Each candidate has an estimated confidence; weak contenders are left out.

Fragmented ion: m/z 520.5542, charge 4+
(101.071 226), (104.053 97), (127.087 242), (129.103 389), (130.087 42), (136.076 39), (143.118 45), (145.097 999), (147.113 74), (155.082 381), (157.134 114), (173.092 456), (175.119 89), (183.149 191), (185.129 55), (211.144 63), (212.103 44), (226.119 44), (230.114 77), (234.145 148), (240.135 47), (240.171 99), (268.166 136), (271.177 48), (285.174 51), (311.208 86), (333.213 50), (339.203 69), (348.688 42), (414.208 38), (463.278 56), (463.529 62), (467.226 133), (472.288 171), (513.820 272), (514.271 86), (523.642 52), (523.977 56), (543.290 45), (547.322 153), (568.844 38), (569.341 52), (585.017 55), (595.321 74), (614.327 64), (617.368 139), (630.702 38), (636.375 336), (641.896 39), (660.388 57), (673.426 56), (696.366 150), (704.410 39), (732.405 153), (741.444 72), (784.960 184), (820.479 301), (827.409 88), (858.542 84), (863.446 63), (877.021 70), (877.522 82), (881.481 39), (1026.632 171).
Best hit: TAGPIASAQKQPAGKVQIVSK
Est. probability: 0.99
Molecular formula: C91H159N27O28
Protein match: Microtubule-associated protein 4 (MAP4, P27816)
Organism: Homo sapiens
Order taken from the database: T1-A2, A8-Q9, K10-Q11, P12-A13, G14-K15, V16-I18
Explained peaks: 101.07: Q immonium | 129.10: y1-18 | 130.09: y1-17 | 145.10: a2 | 147.11: y1 | 155.08: b2-18 | 157.13: int IA-28 | 173.09: b2 | 183.15: int PI-28 | 185.13: int IA | 211.14: int PI | 212.10: b3-18 | 226.12: int QP | 230.11: b3 | 234.15: y2 | 268.17: int GPI | 333.21: y3 | 339.20: int AGPI | 463.28: y18(4+) | 463.53: y18(4+) iso1 | 513.82: y10(2+) | 523.64: y15(3+) | 523.98: y15(3+) iso1 | 547.32: y16(3+) | 568.84: y11-18(2+) | 569.34: y11-17(2+) | 585.02: y17(3+) | 617.37: y18(3+) | 636.38: y19(3+) | 641.90: y12(2+) | 673.43: y6 | 741.44: y14(2+) | 784.96: y15(2+) | 820.48: y16(2+) | 858.54: y8 | 877.02: y17(2+) | 877.52: y17(2+) iso1 | 1026.63: y10

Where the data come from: The analysed material came from Homo sapiens. The sample: strain: K562; material: cytoplasmic fraction; extract: total protein; method: nanoLC-MS/MS Q Exactive Plus, data-dependent; fraction: unfractionated. Proteins were cut into peptides with trypsin. Frag. method: HCD.